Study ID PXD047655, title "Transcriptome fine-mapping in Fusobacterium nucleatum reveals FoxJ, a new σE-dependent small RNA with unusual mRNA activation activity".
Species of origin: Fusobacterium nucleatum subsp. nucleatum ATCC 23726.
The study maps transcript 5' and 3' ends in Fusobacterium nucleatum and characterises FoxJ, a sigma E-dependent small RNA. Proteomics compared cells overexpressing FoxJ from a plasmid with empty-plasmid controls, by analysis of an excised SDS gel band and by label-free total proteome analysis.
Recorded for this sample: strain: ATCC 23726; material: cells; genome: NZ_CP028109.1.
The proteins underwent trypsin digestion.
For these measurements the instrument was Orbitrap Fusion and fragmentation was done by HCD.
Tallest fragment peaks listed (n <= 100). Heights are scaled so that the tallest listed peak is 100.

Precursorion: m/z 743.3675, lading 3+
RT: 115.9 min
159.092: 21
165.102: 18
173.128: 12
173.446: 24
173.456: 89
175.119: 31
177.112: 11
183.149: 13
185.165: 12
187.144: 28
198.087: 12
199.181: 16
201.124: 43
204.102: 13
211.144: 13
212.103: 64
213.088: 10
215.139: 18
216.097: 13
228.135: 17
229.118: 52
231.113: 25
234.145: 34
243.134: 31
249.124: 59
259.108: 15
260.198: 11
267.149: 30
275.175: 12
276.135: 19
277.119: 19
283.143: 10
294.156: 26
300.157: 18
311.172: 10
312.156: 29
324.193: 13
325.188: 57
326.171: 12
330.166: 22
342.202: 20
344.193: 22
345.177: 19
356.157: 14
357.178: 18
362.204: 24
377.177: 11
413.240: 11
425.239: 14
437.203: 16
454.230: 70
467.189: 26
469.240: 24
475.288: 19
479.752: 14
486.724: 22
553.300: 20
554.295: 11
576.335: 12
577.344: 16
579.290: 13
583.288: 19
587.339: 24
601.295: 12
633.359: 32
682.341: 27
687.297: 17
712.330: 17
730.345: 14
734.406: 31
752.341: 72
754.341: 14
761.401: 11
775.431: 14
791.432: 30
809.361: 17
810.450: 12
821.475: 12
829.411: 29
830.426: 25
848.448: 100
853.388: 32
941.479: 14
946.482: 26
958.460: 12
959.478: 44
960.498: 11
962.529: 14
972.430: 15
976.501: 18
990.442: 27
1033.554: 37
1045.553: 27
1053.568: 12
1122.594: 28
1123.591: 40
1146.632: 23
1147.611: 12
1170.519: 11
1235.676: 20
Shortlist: {"EFPNLEVEFFQGGTGTLQSK": 0.99}
Mods: none
Chemical formula: C101H150N24O33
Explained intensity: 39%
Backbone bonds with an ion: 15 of 19
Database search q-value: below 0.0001
Protein match: ABC transporter, solute-binding protein (HMPREF0397_0121, D5RA86)
Location: 64-83
Precursor neutral mass: 2227.081 Da
Residues whose order the peaks leave open: E1-F2, P3-L5, S19-K20
Assigned peaks:
  198.09 internal GGT-H2O
  216.10 internal GGT
  234.15 y2
  249.12 a2
  259.11 b2-H2O
  277.12 b2
  324.19 internal LEV-H2O
  325.19 internal PNL
  342.20 internal LEV
  344.19 y3-H2O
  345.18 y3-NH3
  356.16 b3-H2O
  357.18 internal NLE
  362.20 y3
  454.23 internal PNLE
  475.29 y4
  479.75 y10-H2O^2+
  553.30 internal PNLEV
  576.34 y5
  583.29 b5-H2O
  601.30 b5
  633.36 y6
  682.34 internal PNLEVE
  712.33 b6-H2O
  730.35 b6
  734.41 y7
  791.43 y8
  829.41 b7
  830.43 y9-H2O
  848.45 y9
  958.46 b8
  959.48 y10-NH3
  976.50 y10
  1123.59 y11